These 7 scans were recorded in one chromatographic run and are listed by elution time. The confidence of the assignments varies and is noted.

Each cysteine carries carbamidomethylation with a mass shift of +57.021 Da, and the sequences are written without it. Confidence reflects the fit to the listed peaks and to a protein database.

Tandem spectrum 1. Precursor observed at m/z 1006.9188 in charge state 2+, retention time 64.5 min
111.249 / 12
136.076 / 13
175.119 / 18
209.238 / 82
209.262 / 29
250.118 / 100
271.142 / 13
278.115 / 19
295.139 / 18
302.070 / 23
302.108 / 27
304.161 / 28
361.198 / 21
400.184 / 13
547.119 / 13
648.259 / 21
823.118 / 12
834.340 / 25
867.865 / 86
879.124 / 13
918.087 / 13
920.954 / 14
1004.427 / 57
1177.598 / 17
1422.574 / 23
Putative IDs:
1. NYPSQSTDDGLWNDDER isolated at M+1: fairly high, 90%
Calculated monoisotopic mass: 2010.8191 Da | Intensity explained: 49% | Cleavages seen: 6 of 16 | Neutral mass: 2011.823 Da (M+1 peak)
Fragment assignments:
a2	250.118
y15++	867.865
y2	304.161
y6	834.340
y12	1422.574
y5	648.259
b2	278.115
y1	175.119
int(PSQS)	400.184
imm Y	136.076

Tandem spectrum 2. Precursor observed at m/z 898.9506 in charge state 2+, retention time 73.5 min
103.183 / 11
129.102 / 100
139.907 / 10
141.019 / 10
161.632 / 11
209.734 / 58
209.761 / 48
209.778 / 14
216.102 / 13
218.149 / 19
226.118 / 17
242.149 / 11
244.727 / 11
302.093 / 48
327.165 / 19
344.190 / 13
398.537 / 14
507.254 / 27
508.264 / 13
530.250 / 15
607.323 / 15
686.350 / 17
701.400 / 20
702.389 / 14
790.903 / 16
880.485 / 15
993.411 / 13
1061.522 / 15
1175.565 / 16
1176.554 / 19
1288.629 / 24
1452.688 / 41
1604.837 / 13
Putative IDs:
1. TNKYIDETEPWSLAK isolated at M+2: fairly high, 90%
Calculated monoisotopic mass: 1793.8836 Da | Intensity explained: 35% | Cleavages seen: 6 of 14 | Neutral mass: 1795.887 Da (M+2 peak)
Fragment assignments:
y1-H2O	129.102
b4	507.254
y11	1288.629
y6	701.400
y2	218.149
b3-NH3	327.165
y10	1175.565
b3	344.190
b2	216.102

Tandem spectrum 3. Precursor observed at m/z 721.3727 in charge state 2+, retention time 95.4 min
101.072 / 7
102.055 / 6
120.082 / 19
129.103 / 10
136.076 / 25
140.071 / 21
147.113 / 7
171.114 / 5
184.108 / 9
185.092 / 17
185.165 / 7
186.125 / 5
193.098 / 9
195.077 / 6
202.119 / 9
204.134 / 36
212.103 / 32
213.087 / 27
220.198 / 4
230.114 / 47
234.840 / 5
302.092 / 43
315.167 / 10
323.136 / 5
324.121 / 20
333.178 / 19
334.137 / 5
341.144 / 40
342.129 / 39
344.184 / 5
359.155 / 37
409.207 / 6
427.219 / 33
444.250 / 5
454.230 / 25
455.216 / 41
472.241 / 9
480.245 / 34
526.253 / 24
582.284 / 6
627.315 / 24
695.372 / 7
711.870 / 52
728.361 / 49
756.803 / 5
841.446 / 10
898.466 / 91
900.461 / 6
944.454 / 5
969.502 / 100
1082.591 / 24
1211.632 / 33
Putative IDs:
1. QTEIAGITFFEGK isolated at M+1: high, 99%
Calculated monoisotopic mass: 1439.7296 Da | Intensity explained: 79% | Cleavages seen: 11 of 12 | Neutral mass: 1440.731 Da (M+1 peak)
Fragment assignments:
y9	969.502
y8	898.466
parent-H2O++	711.870
y6	728.361
b2	230.114
b4-NH3	455.216
b3-H2O	341.144
b3-NH3	342.129
b3	359.155
y2	204.134
y4	480.245
y11	1211.632
b2-H2O	212.103
b2-NH3	213.087
b4-H2O	454.230
y5	627.315
y10	1082.591
b5-NH3	526.253
imm F	120.082
y3	333.178
y3-H2O	315.167
y1-H2O	129.103
y7	841.446
a2	202.119
b4	472.241
b7-H2O	695.372
y1	147.113
a1	101.072
b6-H2O	582.284
imm E	102.055
int(TEI)	344.184
y2-H2O	186.125
int(GI)	171.114

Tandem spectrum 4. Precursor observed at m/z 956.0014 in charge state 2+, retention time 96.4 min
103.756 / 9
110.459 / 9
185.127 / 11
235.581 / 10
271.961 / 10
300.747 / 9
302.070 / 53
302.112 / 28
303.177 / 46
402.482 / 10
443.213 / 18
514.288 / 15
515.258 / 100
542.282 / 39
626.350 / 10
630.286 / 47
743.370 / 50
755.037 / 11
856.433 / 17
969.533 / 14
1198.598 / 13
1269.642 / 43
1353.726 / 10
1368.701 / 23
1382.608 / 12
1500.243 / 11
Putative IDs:
1. ALEEVVANDLIIDPDQR isolated at M+1: high, 99%
Calculated monoisotopic mass: 1908.9793 Da | Intensity explained: 66% | Cleavages seen: 10 of 16 | Neutral mass: 1909.988 Da (M+1 peak)
Fragment assignments:
y4	515.258
y6	743.370
y5	630.286
y2	303.177
y11	1269.642
b5	542.282
y12	1368.701
b4	443.213
a5	514.288
y8	969.533
y10	1198.598
b2	185.127

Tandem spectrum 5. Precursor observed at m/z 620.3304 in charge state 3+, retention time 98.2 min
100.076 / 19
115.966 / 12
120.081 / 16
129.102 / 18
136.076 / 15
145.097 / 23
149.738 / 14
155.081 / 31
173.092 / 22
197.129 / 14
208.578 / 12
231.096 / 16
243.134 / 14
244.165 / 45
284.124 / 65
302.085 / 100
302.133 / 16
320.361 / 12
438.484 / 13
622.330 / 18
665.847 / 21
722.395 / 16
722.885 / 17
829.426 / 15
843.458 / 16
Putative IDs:
1. ATEILSTLENDAKDLPK isolated at M+1: fairly high, 90%
Calculated monoisotopic mass: 1856.9731 Da | Intensity explained: 55% | Cleavages seen: 6 of 16 | Neutral mass: 1857.969 Da (M+1 peak)
Fragment assignments:
b3-H2O	284.124
y2	244.165
b2-H2O	155.081
a2	145.097
b2	173.092
y12++	665.847
y1-H2O	129.102
y11++	622.330
y15++	843.458
y13++	722.395
int(TE)	231.096
b3	302.133
int(EI)	243.134

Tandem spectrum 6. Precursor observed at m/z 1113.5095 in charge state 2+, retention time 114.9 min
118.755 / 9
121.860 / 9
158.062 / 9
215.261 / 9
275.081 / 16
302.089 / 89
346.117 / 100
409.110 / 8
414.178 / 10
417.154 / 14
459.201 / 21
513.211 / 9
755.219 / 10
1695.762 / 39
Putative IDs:
1. CNAIAPGMIM(+15.99)SDMTNVLDQK isolated at M+1: very low, 25%
2. CNAIAPGM(+15.99)IMSDMTNVLDQK isolated at M+1: very low, 20%
3. CNAIAPGMIMSDM(+15.99)TNVLDQK isolated at M+1: very low, 15%
Positional isomers that this scan does not fully resolve.
Neutral mass: 2225.004 Da (M+1 peak)
Fragment assignments (first sequence):
b3	346.117
y15	1695.762
b4	459.201
b2	275.081
b5-NH3	513.211

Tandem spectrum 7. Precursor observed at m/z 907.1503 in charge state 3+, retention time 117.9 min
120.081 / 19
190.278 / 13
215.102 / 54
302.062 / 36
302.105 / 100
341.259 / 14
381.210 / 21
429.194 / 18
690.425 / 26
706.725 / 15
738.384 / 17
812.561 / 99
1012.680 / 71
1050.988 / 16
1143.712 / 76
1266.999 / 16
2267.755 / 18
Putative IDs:
1. VDVDQNQATASEFGIMSIPTLLIKK isolated at M+1: low, 55%
Neutral mass: 2718.429 Da (M+1 peak)
Fragment assignments:
y7	812.561
y10	1143.712
y9	1012.680
b2	215.102
imm F	120.081
b4	429.194

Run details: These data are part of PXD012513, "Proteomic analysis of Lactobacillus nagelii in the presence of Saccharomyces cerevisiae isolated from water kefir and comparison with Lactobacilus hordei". Label-free proteomics of water kefir lactic acid bacteria (Lactobacillus nagelii and Lactobacillus hordei) grown alone or in co-culture with Saccharomyces cerevisiae, to predict metabolic exchange between bacteria and yeast. Cultures were grown in water kefir medium for 10 h in triplicate; this dataset holds a single-culture L. hordei run. The sample: organism: Liquorilactobacillus hordei; strain: TMW 1.1822; material: whole culture cells; treatment: none (single culture); time: 10 hour; medium: water kefir medium. The enzyme used for digestion was trypsin. Spectra from Q Exactive HF, fragmentation method HCD.